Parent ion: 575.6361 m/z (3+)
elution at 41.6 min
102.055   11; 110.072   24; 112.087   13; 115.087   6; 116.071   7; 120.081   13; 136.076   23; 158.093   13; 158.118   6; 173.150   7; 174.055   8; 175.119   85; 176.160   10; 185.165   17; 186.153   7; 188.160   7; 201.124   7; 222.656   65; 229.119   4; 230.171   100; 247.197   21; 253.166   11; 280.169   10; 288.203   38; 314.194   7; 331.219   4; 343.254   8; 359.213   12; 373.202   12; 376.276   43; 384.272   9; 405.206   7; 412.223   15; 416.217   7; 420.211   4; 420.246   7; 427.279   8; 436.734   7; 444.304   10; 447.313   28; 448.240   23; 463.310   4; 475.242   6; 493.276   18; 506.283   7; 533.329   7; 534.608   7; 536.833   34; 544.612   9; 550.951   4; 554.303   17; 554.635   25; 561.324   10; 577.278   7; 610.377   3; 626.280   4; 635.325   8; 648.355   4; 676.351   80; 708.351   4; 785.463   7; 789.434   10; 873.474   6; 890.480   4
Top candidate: [+229.1629]-W[+31.9898]IDLTM[+15.9949]EDIRR (0.90)
Modifications: a TMT 6/10/11-plex tag on the N-terminus, dioxidation on W1 and oxidation on M6
Formula: C71[13C]4H122N19[15N]O24S
Monoisotopic mass: 1723.8766 Da
Bonds covered: 9 of 10
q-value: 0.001
Protein match: Phosphatidylinositol transfer protein beta isoform (Pitpnb, P53811)
Position in protein: 235-245
Taxon: Mus musculus
Precursor neutral mass: 1723.886 Da
Explained peaks: 102.055 [Imm-E], 112.087 [Imm-R-NH3], 158.093 [y1-NH3], 175.119 [y1], 222.656 [y3++], 230.171 [tag ion], 280.169 [y4++], 314.194 [y2-NH3], 331.219 [y2], 420.246 [a1], 427.279 [y3-NH3], 444.304 [y3], 448.240 [b1], 533.329 [a2], 554.303 [p-CH4SO+++], 554.635 [p-CH4SO+++ isotope], 561.324 [b2], 648.355 [a3], 676.351 [b3], 789.434 [b4], 890.480 [b5]

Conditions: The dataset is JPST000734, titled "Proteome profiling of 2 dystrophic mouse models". The sample material stems from Mus musculus. Sample conditions: strain: C57BL/6 background; material: tibialis anterior muscle; health: mixed: healthy and Duchenne muscular dystrophy models; multiplexed genotypes: wild type, mdx, mdx52 (3 mice each); fraction: IEF fraction 47. Protease: trypsin. Which instrument and fragmentation? Q Exactive and HCD.